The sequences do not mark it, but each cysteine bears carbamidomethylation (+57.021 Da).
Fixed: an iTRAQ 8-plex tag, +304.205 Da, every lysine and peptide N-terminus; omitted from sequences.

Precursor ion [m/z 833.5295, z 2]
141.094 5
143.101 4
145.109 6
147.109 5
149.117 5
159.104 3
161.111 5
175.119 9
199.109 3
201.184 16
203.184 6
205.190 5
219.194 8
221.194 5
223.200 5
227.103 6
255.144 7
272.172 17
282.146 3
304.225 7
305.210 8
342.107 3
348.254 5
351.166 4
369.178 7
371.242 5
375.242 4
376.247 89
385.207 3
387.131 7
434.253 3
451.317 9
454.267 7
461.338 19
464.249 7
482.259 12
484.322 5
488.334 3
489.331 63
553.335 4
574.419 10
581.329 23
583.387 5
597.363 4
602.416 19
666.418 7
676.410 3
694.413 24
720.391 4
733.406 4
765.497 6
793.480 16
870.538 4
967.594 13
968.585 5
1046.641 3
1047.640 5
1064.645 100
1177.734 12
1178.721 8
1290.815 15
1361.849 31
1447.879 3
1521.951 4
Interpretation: ALIPPSSIVLVPR (confidence 0.99)
Cleavages seen: 10 of 12; Protein's organism: Phaeodactylum tricornutum; Measured neutral mass: 1665.044 Da; Order not fixed by the main ion series: S6-I8
Ion assignments:
175.119: y1 +R
272.172: y2 +P
371.242: y3 +V
484.322: y4 +L
583.387: y5 +V
870.538: y8 +SSI
967.594: y9 +P
1064.645: y10 +P
1177.734: y11 +I
1290.815: y12 +L
376.247: b1 +A
489.331: b2 +L
602.416: b3 +I
255.144: y2-17
765.497: y7-18
1046.641: y10-18
348.254: a1
461.338: a2
574.419: a3
282.146: internal-PPS
369.178: internal-PPSS
385.207: internal-PSSI
482.259: internal-PPSSI
581.329: internal-PPSSIV
597.363: internal-PSSIVL
305.210: intact tag

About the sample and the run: Sample source (organism): Phaeodactylum tricornutum. Proteins were cut into peptides with trypsin. Spectra were acquired on LTQ Orbitrap Velos.